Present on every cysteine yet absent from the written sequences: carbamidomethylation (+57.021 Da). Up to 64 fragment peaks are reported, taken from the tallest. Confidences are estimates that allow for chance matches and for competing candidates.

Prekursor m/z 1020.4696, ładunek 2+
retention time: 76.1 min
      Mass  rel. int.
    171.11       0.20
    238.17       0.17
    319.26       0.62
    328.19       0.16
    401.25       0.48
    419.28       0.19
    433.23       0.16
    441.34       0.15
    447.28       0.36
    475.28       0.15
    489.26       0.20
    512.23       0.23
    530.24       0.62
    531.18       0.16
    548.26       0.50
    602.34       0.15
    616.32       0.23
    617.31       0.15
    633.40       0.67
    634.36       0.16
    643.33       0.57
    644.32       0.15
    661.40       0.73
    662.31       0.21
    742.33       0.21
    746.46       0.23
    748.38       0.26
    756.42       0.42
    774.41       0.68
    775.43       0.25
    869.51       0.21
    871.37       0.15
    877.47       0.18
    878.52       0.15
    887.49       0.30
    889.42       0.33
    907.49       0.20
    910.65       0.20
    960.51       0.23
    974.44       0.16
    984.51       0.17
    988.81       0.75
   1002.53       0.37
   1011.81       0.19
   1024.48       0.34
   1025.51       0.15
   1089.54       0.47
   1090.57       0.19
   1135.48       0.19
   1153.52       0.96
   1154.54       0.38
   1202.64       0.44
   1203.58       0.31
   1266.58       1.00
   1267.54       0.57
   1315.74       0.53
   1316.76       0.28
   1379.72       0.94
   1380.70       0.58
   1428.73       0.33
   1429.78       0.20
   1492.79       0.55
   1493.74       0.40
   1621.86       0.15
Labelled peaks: y3 = 319.26; b4-H2O = 401.25; b4 = 419.28; y4 = 447.28; b5-H2O = 530.24; b5-H2O iso1 = 531.18; b5 = 548.26; y5-NH3 = 616.32; y5 = 633.40; y5 iso1 = 634.36; b6-H2O = 643.33; b6-H2O iso1 = 644.32; b6 = 661.40; b6 iso1 = 662.31; a7 = 746.46; y6 = 748.38; b7-H2O = 756.42; b7 = 774.41; b7 iso1 = 775.43; b8-H2O = 869.51; y7 = 877.47; b8 = 887.49; y15++ = 910.65; parent-H2O++ = 1011.81; y8 = 1024.48; y8 iso1 = 1025.51; y9-H2O = 1135.48; y9 = 1153.52; y9 iso1 = 1154.54; y10 = 1266.58; y10 iso1 = 1267.54; y11 = 1379.72; y11 iso1 = 1380.70; y12 = 1492.79; y12 iso1 = 1493.74; y13 = 1621.86
Call: M[Dioxidation]GPTELLIEM[Oxidation]EDWKGDK
Est. probability: 70%

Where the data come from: The sample: material: plasma extracellular vesicles. The sample was digested using trypsin. MS/MS on Orbitrap Fusion Lumos, fragmentation by HCD. Expect fragment mass errors of up to 0.5 m/z.